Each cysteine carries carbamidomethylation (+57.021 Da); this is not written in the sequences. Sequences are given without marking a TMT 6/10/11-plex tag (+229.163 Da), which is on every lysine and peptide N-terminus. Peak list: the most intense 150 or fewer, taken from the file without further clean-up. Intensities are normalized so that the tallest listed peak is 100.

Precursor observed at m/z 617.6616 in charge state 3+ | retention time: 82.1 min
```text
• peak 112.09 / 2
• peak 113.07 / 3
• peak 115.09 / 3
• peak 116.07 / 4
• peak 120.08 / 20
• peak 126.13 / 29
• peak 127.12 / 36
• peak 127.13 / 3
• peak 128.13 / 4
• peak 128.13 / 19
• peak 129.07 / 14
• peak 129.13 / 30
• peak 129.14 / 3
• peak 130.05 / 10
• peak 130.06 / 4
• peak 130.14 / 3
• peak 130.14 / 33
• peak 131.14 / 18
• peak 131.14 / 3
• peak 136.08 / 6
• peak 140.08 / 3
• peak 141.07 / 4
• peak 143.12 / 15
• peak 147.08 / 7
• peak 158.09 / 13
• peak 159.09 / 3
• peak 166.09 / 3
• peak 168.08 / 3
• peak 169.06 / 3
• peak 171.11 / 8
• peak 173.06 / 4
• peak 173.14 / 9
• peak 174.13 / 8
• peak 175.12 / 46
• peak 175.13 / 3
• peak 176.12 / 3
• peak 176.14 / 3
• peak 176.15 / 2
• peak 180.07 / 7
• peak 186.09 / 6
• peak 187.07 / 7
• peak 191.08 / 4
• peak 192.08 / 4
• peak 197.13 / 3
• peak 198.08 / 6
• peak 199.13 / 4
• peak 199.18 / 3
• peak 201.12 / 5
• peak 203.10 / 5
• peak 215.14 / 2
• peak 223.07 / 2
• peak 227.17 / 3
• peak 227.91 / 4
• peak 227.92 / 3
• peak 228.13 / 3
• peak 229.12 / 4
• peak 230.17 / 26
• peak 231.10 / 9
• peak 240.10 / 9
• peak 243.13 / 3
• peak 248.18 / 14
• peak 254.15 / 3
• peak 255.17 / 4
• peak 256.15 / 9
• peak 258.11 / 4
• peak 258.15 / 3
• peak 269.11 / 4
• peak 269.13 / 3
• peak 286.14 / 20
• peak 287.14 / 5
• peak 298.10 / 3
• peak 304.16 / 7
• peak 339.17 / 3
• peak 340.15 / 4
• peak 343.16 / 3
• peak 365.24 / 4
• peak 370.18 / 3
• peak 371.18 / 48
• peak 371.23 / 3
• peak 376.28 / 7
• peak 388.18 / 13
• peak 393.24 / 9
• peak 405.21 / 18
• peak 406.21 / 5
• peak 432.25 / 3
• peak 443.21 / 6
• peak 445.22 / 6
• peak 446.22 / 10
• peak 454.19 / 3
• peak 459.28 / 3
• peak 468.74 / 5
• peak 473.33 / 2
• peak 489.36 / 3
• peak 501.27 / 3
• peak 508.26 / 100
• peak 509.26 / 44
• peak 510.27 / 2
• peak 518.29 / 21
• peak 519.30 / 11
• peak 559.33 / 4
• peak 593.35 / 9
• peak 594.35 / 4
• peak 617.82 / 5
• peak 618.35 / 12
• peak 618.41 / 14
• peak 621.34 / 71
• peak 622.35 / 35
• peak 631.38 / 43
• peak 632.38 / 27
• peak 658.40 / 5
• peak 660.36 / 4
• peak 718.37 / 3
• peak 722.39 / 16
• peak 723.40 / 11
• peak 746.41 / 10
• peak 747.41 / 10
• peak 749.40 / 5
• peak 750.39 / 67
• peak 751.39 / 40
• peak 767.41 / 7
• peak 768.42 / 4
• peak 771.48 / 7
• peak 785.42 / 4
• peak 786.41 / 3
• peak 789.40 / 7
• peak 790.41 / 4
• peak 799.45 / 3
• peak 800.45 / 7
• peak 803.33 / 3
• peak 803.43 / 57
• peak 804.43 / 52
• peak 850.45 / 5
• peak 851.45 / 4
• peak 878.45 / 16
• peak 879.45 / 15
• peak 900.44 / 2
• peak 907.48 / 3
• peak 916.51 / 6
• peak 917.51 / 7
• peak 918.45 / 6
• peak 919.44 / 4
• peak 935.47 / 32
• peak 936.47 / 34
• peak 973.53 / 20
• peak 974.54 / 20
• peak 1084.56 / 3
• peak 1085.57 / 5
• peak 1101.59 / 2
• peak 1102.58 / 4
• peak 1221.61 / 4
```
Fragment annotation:
- immonium R-NH3, 112.09
- reporter, 126.13
- reporter, 127.12
- reporter, 127.13
- reporter, 128.13
- reporter, 128.13
- reporter, 129.13
- reporter, 129.14
- reporter, 130.14
- reporter, 130.14
- reporter, 131.14
- reporter, 131.14
- immonium Y, 136.08
- internal GL-CO, 143.12
- y1-NH3, 158.09
- internal GL, 171.11
- internal GD, 173.06
- y1, 175.12
- y1 iso1, 176.12
- internal QG, 186.09
- internal LT-H2O, 197.13
- internal LL-CO, 199.18
- internal DL-CO, 201.12
- internal TE-CO, 203.10
- internal LT, 215.14
- internal LL, 227.17
- internal GLG, 228.13
- internal DL, 229.12
- cleaved tag, 230.17
- internal TE, 231.10
- internal EQ-H2O, 240.10
- internal LE, 243.13
- internal EQ, 258.11
- internal LGD, 286.14
- y2-NH3, 287.14
- y2, 304.16
- internal GLGD, 343.16
- a1, 365.24
- y3-NH3, 388.18
- b1, 393.24
- y3, 405.21
- y3 iso1, 406.21
- b2, 508.26
- b2 iso1, 509.26
- b2 iso2, 510.27
- y4, 518.29
- y4 iso1, 519.30
- a3, 593.35
- a3 iso1, 594.35
- b3, 621.34
- b3 iso1, 622.35
- y5, 631.38
- y5 iso1, 632.38
- a4, 722.39
- a4 iso1, 723.40
- y6, 746.41
- y6 iso1, 747.41
- b4, 750.39
- b4 iso1, 751.39
- y7-H2O, 785.42
- y7, 803.43
- y7 iso1, 804.43
- a5, 850.45
- a5 iso1, 851.45
- b5, 878.45
- b5 iso1, 879.45
- a6, 907.48
- y8, 916.51
- y8 iso1, 917.51
- b6-NH3, 918.45
- b6-NH3 iso1, 919.44
- b6, 935.47
- b6 iso1, 936.47
- y9, 973.53
- y9 iso1, 974.54
- y10-NH3, 1084.56
- y10, 1101.59
Peptide candidates:
1. YDLEQGLGDLLTER - almost certain
Modifications: only the fixed ones; Elemental formula: C78[13C]4H132N19[15N]O28; Calculated mass: 1849.9624 Da; Precursor mass error: +0.3 ppm; Explained intensity: 75%; Protein: E3 ubiquitin-protein ligase BRE1A (RNF20, Q5VTR2); Protein's organism: Homo sapiens

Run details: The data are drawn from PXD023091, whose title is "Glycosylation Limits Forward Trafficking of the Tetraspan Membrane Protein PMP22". Species sampled: Homo sapiens. Experimental condition: strain: HEK293; material: cell lysate; treatment: anti-myc co-immunoprecipitation (PMP22 bait); extract: anti-myc immunoprecipitate; method: TMT 6-plex, MudPIT LC-MS/MS. Proteolysis was carried out with trypsin. Fragmentation was done with HCD.